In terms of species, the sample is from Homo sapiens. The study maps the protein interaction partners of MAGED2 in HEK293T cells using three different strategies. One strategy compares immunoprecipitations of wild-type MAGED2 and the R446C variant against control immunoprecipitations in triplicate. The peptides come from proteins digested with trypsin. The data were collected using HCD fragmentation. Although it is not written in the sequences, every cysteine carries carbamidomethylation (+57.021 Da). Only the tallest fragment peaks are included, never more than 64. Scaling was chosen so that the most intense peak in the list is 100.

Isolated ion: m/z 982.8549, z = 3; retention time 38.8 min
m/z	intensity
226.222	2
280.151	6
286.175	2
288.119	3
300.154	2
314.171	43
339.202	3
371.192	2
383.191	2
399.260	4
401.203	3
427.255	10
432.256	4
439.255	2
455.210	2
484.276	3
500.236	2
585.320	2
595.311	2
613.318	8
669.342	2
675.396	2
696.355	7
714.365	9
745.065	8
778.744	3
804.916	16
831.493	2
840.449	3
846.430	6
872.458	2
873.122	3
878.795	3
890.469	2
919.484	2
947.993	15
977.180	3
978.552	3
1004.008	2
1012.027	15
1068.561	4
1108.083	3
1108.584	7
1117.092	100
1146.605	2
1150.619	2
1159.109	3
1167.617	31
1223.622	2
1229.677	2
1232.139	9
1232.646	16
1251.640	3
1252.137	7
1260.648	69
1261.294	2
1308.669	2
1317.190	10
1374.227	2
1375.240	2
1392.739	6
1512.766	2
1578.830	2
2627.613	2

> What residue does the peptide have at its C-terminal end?
R, arginine.

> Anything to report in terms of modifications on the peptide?
None.

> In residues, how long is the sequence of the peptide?
Its length is 27 residues.

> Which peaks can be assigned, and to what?
y20++ 1117.09; y23++ 1260.65; b3 314.17; y21++ 1167.62; y22++ isotope 1232.65; y18++ 1012.03; y17++ 947.99; y24++ 1317.19; b4 427.26; b7 714.37; y22++ 1232.14; b6 613.32; y20-NH3++ 1108.58; b7-H2O 696.36; y23-NH3++ 1252.14; y11 1392.74; a4 399.26; y3 432.26; y19++ 1068.56; y23-H2O++ 1251.64; y20-H2O++ 1108.08; int(GET) 288.12; int(PIQ) 339.20; y14++ 840.45; y21-NH3++ 1159.11; p-NH3+++ 977.18; b5 484.28; int(LGET) 401.20; y24-NH3++ 1308.67; b6-H2O 595.31; a3 286.18; y7-H2O 872.46; y7 890.47; y16++ 919.48; y9 1150.62; y22-NH3++ 1223.62; int(LGE) 300.15; a6 585.32

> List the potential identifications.
AELLGETPIQGSATSVLEFLSQKDKER 99%

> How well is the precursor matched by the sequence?
The m/z should be 982.8521 in theory, so the error is +2.8 ppm.